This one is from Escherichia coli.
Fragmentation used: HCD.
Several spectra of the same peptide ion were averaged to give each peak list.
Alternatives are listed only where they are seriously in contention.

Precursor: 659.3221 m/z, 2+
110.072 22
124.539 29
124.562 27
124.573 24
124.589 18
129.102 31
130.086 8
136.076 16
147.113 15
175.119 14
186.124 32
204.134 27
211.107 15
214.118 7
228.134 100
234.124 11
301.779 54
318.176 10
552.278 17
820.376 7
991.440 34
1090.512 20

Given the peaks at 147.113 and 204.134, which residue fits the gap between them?
The separation is 57.021, consistent with glycine (G) at residue mass 57.021.

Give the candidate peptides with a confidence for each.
{"INVGNMHYANGK": "99%"}

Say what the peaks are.
110.072  imm(H)
129.102  y1-H2O
130.086  y1-NH3
136.076  imm(Y)
147.113  y1
186.124  y2-H2O
204.134  y2
211.107  b2-NH3
214.118  int(NV)
228.134  b2
318.176  y3
552.278  y5
820.376  y7
991.440  y9
1090.512  y10

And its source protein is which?
N-acetylgalactosamine-specific phosphotransferase enzyme IIB component 2 (agaV, P42904), residues 102 to 113.

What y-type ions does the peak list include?
y1, y2, y3, y5, y7, y9 and y10.